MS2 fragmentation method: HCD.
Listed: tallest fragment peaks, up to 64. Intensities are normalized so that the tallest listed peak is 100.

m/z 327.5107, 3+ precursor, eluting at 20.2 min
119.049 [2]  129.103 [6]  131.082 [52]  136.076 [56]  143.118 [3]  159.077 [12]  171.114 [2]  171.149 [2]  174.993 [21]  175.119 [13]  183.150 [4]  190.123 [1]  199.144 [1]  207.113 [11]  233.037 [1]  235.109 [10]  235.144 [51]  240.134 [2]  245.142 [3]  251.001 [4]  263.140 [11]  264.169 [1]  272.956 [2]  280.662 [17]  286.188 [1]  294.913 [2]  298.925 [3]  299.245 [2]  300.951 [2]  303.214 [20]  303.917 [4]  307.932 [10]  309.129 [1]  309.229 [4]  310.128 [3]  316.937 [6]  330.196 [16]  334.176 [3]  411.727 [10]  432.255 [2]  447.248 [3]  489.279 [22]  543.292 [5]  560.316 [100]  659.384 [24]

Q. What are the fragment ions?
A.
175.119: y_1 +R
303.214: y_2 +K
432.255: y_3 +E
489.279: y_4 +G
245.142: y_4++
560.316: y_5 +A
280.662: y_5++
659.384: y_6 +V
330.196: y_6++
411.727: y_7++ +Y
447.248: y_8++ +A
159.077: b_2 +SA
286.188: y_2-NH3
543.292: y_5-NH3
131.082: a_2
143.118: int(VA-CO)
171.114: int(VA)
207.113: int(AY-CO)
235.109: int(AY)
235.144: int(YV-CO)
263.140: int(YV)
334.176: int(AYV)
136.076: imm Y

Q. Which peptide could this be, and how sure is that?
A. {"SAYVAGEKR": 0.99}

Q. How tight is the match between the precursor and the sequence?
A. The calculated m/z comes out at 327.5102, for an error of +1.6 ppm.